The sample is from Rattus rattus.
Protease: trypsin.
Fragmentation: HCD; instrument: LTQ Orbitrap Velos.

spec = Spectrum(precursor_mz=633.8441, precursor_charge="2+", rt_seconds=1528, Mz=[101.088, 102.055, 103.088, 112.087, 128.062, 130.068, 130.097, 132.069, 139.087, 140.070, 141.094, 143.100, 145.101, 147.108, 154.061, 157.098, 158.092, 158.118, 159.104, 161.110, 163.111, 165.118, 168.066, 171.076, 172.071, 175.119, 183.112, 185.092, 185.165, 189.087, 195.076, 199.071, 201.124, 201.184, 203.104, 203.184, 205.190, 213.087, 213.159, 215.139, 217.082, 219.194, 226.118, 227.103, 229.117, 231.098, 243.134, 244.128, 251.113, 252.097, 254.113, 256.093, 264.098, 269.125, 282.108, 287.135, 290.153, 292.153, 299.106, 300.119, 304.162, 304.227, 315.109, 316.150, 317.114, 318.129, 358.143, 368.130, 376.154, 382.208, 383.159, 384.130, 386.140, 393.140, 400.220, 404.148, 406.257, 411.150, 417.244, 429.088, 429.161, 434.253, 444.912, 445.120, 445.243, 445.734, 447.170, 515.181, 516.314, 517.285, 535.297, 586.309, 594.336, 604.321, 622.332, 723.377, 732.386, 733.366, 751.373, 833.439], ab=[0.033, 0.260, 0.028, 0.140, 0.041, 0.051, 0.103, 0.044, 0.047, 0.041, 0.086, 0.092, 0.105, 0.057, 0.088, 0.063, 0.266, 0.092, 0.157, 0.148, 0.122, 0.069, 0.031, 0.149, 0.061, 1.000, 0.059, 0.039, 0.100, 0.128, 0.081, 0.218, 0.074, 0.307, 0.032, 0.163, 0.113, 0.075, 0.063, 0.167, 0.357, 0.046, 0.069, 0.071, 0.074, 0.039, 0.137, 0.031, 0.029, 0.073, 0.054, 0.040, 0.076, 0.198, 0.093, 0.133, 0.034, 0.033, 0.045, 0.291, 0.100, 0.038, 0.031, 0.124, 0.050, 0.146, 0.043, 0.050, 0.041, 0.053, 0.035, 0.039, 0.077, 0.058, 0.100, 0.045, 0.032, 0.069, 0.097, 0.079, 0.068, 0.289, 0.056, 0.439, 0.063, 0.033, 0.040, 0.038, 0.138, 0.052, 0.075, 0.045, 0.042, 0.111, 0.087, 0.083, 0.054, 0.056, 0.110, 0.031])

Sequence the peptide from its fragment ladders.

The precursor ion (m/z 633.8441, charge 2+) has a neutral mass of 1265.674 Da.

y fragments, read from the C-terminus, starting with one water and one proton (19.018):
y1 175.119: +156.101 = R
y2 304.162: +129.043 = E
y3 417.244: +113.082 = L/I
y4 516.314: +99.070 = V
y6 732.386: +216.072 = a mass that would fit D + T, or E + S
y7 833.439: +101.053 = T
Intact peptide (MH+) less the final y ion: 433.24 = E with the terminal +304.21

Here is the b series, read from the N-terminus and starting from a proton (1.007):
b1 434.253: +433.246 = E with the terminal +304.21
b2 535.297: +101.044 = T
b3 622.332: +87.035 = S
b4 751.373: +129.041 = E

Sequence matched: [iTRAQ8plex]-ETSEVLER (theoretical mass 1265.677 Da). Telling L from I takes more than these masses.

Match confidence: very strong, 99%
Peak annotations:
y1 +R: 175.119
y2 +E: 304.162
y3 +L: 417.244
y4 +V: 516.314
y6 +SE: 732.386
y7 +T: 833.439
b1 +[iTRAQ8plex]-E: 434.253
b2 +T: 535.297
b3 +S: 622.332
b4 +E: 751.373
y1-NH3: 158.092
y2-NH3: 287.135
y3-NH3: 400.220
b2-H2O: 517.285
b3-H2O: 604.321
b4-H2O: 733.366
a1: 406.257
a3: 594.336
a4: 723.377
internal-TSE-H2O: 300.119
internal-SEV: 316.150
internal-TSE: 318.129
immonium E: 102.055
immonium R-NH3: 112.087